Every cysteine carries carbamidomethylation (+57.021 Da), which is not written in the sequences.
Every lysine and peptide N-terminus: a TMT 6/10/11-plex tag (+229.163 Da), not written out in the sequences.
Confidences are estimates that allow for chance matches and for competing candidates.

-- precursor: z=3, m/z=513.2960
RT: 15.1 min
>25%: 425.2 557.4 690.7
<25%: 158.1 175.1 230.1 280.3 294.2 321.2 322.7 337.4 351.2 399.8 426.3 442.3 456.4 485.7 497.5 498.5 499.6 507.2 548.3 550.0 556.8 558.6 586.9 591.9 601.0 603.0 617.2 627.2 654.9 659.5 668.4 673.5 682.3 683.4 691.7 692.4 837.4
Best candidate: KGGPLSDSYR
Reliability: very high, 99%
Chemical formula: C62[13C]8H114N16[15N]2O20; Bonds covered: 7 of 9; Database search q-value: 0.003
Fragment annotation: 175.1 -> y1 | 294.2 -> b1++ | 351.2 -> b3++ | 399.8 -> b4++ | 425.2 -> y3 | 426.3 -> y3 iso1 | 456.4 -> b5++ | 507.2 -> prec-H2O+++ | 548.3 -> b7-H2O++ | 557.4 -> b7++ | 591.9 -> b8-H2O++ | 601.0 -> b8++ | 627.2 -> y5 | 682.3 -> b9++ | 837.4 -> y7

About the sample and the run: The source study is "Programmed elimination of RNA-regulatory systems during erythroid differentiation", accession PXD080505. Species in the dataset: Homo sapiens and Mus musculus. Conditions of this sample: material: sorted blood reticulocytes; method: TMT multiplexed, SPS-MS3 with FAIMS; fraction: BPRP fraction 11. The peptides result from digestion with trypsin. Fragmented using CID. Fragments were measured at unit resolution, so match them within 0.5 m/z.